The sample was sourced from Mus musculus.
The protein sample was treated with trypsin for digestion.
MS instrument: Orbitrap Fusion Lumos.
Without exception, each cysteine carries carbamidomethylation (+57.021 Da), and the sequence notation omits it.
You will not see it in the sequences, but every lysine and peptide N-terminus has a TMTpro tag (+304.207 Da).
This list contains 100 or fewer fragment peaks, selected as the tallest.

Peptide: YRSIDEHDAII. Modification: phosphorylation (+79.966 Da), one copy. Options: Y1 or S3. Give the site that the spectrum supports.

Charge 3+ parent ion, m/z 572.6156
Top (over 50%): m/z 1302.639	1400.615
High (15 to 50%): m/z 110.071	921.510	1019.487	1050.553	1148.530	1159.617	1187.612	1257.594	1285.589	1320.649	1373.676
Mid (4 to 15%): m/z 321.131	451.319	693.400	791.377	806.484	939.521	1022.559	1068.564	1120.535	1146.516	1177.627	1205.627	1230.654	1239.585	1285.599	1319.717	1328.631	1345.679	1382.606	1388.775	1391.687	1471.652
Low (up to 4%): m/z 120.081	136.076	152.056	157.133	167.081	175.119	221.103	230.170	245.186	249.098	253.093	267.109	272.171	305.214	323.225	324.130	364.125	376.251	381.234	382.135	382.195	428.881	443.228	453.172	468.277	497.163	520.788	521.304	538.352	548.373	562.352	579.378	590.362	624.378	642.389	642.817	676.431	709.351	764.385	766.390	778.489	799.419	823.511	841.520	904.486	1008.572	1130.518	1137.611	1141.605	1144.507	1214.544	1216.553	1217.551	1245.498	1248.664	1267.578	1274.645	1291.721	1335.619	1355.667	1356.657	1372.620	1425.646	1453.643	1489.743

S3 bears the modification, and the peptide is YRS[Phospho]IDEHDAII. The evidence from b1 at 468.277 and b2 at 624.378 fits S3 and not Y1.

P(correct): 99%
Peaks accounted for: 110.071 -> immonium H; 136.076 -> immonium Y; 245.186 -> y2; 249.098 -> internal EH-H2O; 253.093 -> internal HD; 267.109 -> internal EH; 305.214 -> whole tag; 324.130 -> internal HDA; 364.125 -> internal DEH-H2O; 382.135 -> internal DEH; 453.172 -> internal EHDA; 468.277 -> b1; 497.163 -> internal DEHD; 624.378 -> b2; 693.400 -> b3-H3PO4; 791.377 -> b3; 806.484 -> b4-H3PO4; 921.510 -> b5-H3PO4; 1019.487 -> b5; 1050.553 -> b6-H3PO4; 1120.535 -> a6; 1130.518 -> b6-H2O; 1148.530 -> b6; 1187.612 -> b7-H3PO4; 1257.594 -> a7; 1267.578 -> b7-H2O; 1285.589 -> b7; 1302.639 -> b8-H3PO4; 1372.620 -> a8; 1373.676 -> b9-H3PO4; 1382.606 -> b8-H2O; 1400.615 -> b8; 1453.643 -> b9-H2O; 1471.652 -> b9